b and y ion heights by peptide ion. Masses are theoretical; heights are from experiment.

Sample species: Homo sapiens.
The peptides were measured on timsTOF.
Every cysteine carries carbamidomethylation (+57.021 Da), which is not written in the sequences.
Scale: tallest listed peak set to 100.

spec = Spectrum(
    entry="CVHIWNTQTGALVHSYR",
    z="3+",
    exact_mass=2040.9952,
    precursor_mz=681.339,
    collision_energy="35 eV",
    peak_list=[(902.484, 100, "y8"), (661.342, 97, "y5"), (456.213, 85, "b7++"), (562.273, 80, "y4"), (810.372, 77, "b6"), (823.426, 70, "y14++"), (891.955, 57, "y15++"), (691.338, 53, "b12++"), (774.426, 48, "y6"), (397.165, 47, "b3"), (405.689, 47, "b6++"), (570.766, 47, "b9++"), (1003.532, 47, "y9"), (510.249, 45, "b4"), (423.235, 44, "y7++"), (502.270, 39, "y9++"), (331.174, 37, "y5++"), (566.299, 37, "y10++"), (696.329, 36, "b5"), (281.640, 34, "y4++"), (425.214, 28, "y3"), (911.419, 28, "b7"), (766.884, 27, "y13++"), (845.463, 27, "y7"), (1268.584, 27, "b11"), (1039.478, 25, "b8"), (338.182, 20, "y2"), (1131.591, 17, "y10"), (451.746, 9, "y8++")]
)

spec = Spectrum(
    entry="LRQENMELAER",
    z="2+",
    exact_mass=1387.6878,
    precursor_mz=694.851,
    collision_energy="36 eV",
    peak_list=[(617.325, 100, "y5"), (488.283, 97, "y4"), (862.409, 81, "y7"), (398.251, 78, "b3"), (375.199, 68, "y3"), (901.420, 58, "b7"), (1214.583, 52, "b10"), (641.337, 48, "b5"), (772.377, 48, "b6"), (991.451, 42, "y8"), (748.366, 24, "y6"), (1085.541, 13, "b9"), (1119.510, 12, "y9")]
)

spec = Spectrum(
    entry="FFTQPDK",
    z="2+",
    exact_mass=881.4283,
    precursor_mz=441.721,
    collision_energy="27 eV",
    peak_list=[(588.299, 100, "y5"), (359.193, 57, "y3"), (621.303, 44, "b5"), (262.140, 36, "y2"), (735.367, 36, "y6")]
)

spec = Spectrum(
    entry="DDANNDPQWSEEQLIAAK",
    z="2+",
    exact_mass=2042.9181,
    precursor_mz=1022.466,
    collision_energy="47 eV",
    peak_list=[(645.211, 100, "b6"), (530.184, 47, "b5"), (289.187, 42, "y3"), (1056.402, 41, "b9"), (402.271, 37, "y4"), (1174.610, 35, "y10"), (901.499, 35, "y8"), (988.531, 33, "y9"), (515.355, 31, "y5"), (302.098, 28, "b3"), (643.414, 26, "y6"), (1399.722, 25, "y12"), (772.456, 24, "y7"), (870.322, 21, "b8"), (1514.749, 21, "y13"), (1628.792, 21, "y14"), (1302.669, 18, "y11"), (416.141, 17, "b4"), (231.061, 14, "b2"), (742.264, 12, "b7"), (218.150, 11, "y2"), (1143.434, 7, "b10"), (1401.519, 5, "b12"), (1272.476, 5, "b11")]
)

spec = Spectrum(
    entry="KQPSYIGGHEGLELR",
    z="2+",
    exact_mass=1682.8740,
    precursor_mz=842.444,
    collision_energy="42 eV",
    peak_list=[(968.495, 100, "b9"), (604.309, 90, "b5"), (587.351, 74, "y5"), (967.496, 49, "y9"), (1080.580, 46, "y10"), (1427.728, 25, "y13"), (717.393, 24, "b6")]
)

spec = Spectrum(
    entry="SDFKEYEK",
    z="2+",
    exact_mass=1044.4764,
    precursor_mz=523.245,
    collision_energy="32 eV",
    peak_list=[(276.155, 100, "y2"), (607.272, 97, "b5"), (478.230, 84, "b4"), (843.425, 82, "y6"), (568.261, 65, "y4"), (696.356, 57, "y5"), (899.378, 48, "b7"), (439.219, 47, "y3"), (958.452, 37, "y7"), (770.336, 15, "b6")]
)

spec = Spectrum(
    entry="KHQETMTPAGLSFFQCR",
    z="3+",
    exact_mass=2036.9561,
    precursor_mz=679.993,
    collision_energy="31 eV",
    peak_list=[(591.790, 100, "y10++"), (642.314, 98, "y11++"), (541.258, 94, "b10++"), (1014.483, 81, "y8"), (610.277, 77, "y4"), (641.316, 60, "b12++"), (758.358, 53, "y13++"), (955.438, 52, "y16++"), (957.461, 52, "y7"), (844.377, 48, "y6"), (1182.572, 47, "y10"), (512.748, 41, "b9++"), (1085.520, 38, "y9"), (755.350, 36, "b6"), (428.703, 35, "b7++"), (463.208, 33, "y3"), (597.800, 33, "b11++"), (856.398, 32, "b7"), (1194.594, 32, "b11"), (1024.488, 25, "b9"), (757.345, 24, "y5"), (1081.510, 17, "b10"), (1428.694, 6, "b13")]
)

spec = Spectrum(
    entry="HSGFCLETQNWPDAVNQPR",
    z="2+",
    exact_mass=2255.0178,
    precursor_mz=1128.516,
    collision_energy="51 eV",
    peak_list=[(831.345, 100, "b7"), (896.458, 72, "y8"), (589.219, 59, "b5"), (684.379, 58, "y6"), (702.303, 37, "b6"), (932.393, 36, "b8")]
)